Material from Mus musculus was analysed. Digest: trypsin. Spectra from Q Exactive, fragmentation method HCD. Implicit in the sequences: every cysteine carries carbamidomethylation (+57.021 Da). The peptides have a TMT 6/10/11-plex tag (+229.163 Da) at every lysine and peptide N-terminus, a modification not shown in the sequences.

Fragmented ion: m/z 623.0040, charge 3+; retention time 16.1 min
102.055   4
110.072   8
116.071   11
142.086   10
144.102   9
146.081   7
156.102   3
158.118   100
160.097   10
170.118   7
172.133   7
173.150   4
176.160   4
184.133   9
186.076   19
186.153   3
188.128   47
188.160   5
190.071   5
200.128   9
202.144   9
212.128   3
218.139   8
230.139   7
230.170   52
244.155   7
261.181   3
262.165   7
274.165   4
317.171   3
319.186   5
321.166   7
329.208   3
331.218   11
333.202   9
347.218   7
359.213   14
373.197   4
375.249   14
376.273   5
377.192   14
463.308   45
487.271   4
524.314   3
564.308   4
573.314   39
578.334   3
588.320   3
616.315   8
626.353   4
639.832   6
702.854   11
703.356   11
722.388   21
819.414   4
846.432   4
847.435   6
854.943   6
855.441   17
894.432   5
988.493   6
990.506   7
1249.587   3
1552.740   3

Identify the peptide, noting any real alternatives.
  EQEKGDGSDSK (99%)

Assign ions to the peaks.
[(102.055, "imm E"), (230.170, "whole tag"), (331.218, "a1"), (359.213, "b1"), (376.273, "y1"), (463.308, "y2"), (487.271, "b2"), (564.308, "b6-H2O++"), (573.314, "b6++"), (578.334, "y3"), (588.320, "a3"), (616.315, "b3"), (626.353, "y8++"), (702.854, "b9++"), (703.356, "b9++ iso1"), (722.388, "y5"), (894.432, "y7")]

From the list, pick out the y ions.
y1, y2, y3, y5, y7 and y8.

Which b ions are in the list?
b1, b2, b3, b6 and b9.